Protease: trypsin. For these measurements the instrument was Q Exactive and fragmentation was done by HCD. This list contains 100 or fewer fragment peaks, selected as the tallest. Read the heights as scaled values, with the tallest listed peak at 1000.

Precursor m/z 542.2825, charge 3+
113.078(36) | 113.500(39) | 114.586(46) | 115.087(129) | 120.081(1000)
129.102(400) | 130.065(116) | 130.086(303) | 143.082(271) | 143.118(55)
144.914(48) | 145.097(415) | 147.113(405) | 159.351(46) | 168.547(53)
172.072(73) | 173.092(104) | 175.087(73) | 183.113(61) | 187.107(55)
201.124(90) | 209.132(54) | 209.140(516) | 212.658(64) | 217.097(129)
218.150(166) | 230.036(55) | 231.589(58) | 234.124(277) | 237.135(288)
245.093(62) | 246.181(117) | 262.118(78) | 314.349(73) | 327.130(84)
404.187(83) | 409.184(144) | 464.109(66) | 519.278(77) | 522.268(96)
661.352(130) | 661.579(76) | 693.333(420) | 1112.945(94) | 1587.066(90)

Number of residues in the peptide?
It contains 17 residues.

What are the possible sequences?
HVGDLGNVTAAADSVAK [high]

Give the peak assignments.
209.140: a2
693.333: b7
147.113: y1
129.102: y1-H2O
130.086: y1-NH3
237.135: b2
218.150: y2
409.184: b4
661.352: y7
522.268: b5
201.124: y2-NH3
519.278: y5

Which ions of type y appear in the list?
y1, y2, y5 and y7.

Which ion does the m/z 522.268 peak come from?
m/z 522.268 is due to b5, that is, the first 5 residues (HVGDL), charge 1+.

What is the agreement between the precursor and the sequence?
The expected m/z is 542.2812, making the error +2.5 ppm.